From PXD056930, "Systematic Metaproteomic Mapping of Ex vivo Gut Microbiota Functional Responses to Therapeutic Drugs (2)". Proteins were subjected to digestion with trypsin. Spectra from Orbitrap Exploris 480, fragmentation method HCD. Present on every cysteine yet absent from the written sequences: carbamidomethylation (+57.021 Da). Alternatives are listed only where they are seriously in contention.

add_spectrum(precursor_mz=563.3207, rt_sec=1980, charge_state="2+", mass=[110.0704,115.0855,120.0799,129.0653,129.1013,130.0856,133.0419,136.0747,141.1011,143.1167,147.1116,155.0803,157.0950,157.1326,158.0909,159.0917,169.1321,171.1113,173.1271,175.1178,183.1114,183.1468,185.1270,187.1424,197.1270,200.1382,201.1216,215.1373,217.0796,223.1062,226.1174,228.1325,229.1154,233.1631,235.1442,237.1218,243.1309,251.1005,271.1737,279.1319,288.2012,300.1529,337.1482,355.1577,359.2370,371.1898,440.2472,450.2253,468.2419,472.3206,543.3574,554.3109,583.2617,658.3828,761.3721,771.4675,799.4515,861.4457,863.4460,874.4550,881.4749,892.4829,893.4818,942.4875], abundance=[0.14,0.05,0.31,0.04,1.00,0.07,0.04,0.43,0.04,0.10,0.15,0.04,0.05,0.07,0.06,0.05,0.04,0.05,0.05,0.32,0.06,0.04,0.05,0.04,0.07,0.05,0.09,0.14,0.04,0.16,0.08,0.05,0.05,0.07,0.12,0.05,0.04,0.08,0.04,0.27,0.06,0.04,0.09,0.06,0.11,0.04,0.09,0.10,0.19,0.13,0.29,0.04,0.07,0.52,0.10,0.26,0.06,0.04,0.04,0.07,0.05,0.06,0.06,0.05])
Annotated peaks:
y1 175.1178
y2 288.2012
y3 359.2370
y4 472.3206
y5 543.3574
y6 658.3828
y7 771.4675
b3 355.1577
b4 468.2419
b5 583.2617
y1-NH3 158.0909
y2-NH3 271.1737
b3-H2O 337.1482
a4 440.2472
precursor-H2O 2+ 554.3109
internal-LDA 300.1529
internal-DALA 371.1898
Likeliest peptide: (pyro)-QDKLDALALR (strong)
Molecular formula: C49H84N14O16
Calculated mass: 1124.6190 Da
Bonds covered: 7 of 9
Measured neutral mass: 1124.627 Da
Stretches of unproven order: Q1-K3